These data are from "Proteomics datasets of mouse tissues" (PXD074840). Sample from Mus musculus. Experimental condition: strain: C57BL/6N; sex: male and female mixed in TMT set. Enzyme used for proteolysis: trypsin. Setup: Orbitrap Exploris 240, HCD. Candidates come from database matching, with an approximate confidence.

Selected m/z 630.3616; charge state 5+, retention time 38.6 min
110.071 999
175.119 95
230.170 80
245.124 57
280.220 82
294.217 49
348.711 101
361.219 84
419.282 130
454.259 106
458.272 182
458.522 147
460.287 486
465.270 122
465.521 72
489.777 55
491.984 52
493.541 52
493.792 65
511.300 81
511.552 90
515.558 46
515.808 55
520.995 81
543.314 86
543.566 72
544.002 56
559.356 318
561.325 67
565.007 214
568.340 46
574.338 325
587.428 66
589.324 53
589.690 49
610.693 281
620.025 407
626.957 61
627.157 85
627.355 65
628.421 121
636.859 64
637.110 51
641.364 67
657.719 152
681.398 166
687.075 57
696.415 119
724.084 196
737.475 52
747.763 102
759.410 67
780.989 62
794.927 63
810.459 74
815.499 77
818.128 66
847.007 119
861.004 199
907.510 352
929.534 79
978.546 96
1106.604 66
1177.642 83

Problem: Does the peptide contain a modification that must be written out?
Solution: Yes: a TMT 6/10/11-plex tag on the N-terminus, a TMT 6/10/11-plex tag on K1, a TMT 6/10/11-plex tag on K4 and carbamidomethylation on C9.

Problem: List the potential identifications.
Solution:
1. (tmt)-K(tmt)PVK(tmt)DFASC(cam)HLAQAPNHVVVSR: 0.99

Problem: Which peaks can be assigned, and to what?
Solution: 110.071 [imm H], 460.287 [y4+], 620.025 [b10+++], 907.510 [y8+], 574.338 [b9+++], 559.356 [y5+], 861.004 [b9++], 724.084 [b13+++], 681.398 [b12+++], 657.719 [b11+++], 419.282 [b5+++], 628.421 [b5++], 696.415 [y6+], 454.259 [y8++], 747.763 [b14+++], 348.711 [y6++], 978.546 [y9+], 175.119 [y1+], 627.157 [parent-NH3^5 iso1], 361.219 [y3+], 1177.642 [y11+], 520.995 [b8+++], 230.170 [cleaved tag], 929.534 [b10++], 810.459 [y7+], 818.128 [b16+++], 587.428 [b1+], 1106.604 [y10+], 627.355 [parent-NH3^5 iso2], 636.859 [y12-H2O++], 780.989 [b8++], 626.957 [parent-NH3^5], 245.124 [y2-NH3+], 489.777 [y9++], 589.324 [y11++], 491.984 [b7+++], 737.475 [b7++], 294.217 [b1++]

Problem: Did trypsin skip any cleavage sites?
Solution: Uncut after K4; total 1.

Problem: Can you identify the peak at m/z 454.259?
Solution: m/z 454.259 is due to y8++, that is, the last 8 residues (PNHVVVSR), charge 2+.

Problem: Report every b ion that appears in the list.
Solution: b1, b5, b7, b8, b9, b10, b11, b12, b13, b14 and b16.

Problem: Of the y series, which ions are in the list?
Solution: y1, y3, y4, y5, y6, y7, y8, y9, y10 and y11.